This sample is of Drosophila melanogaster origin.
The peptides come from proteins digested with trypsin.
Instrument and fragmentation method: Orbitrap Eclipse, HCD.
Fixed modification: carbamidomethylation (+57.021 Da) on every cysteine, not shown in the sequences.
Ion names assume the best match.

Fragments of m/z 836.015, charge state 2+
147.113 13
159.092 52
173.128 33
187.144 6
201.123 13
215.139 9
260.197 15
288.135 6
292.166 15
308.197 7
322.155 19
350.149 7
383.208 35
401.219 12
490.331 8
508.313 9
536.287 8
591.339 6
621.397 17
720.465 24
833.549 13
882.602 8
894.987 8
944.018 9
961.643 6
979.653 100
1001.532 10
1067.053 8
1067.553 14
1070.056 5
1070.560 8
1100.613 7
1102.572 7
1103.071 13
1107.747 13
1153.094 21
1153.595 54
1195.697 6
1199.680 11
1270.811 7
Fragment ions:
147.11  y1
159.09  immonium W
173.13  internal TV-CO
187.14  a2
201.12  internal TV
215.14  b2
260.20  y2
288.14  internal TW
292.17  internal YK
308.20  internal PPL
322.16  internal WY-CO
350.15  internal WY
383.21  b3-H2O
401.22  b3
490.33  y9^2+
508.31  internal PPLTV
591.34  b10-H2O^2+
621.40  internal PPLTVL
882.60  y8
961.64  y9-H2O
979.65  y9
1100.61  b9
1107.75  y10
1199.68  b10
1270.81  y11
Candidates, best first:
1. LTWYKPPLTVLVIK (almost certain, 99%)
Molecular formula: C84H135N17O18; Bonds covered: 9 of 13; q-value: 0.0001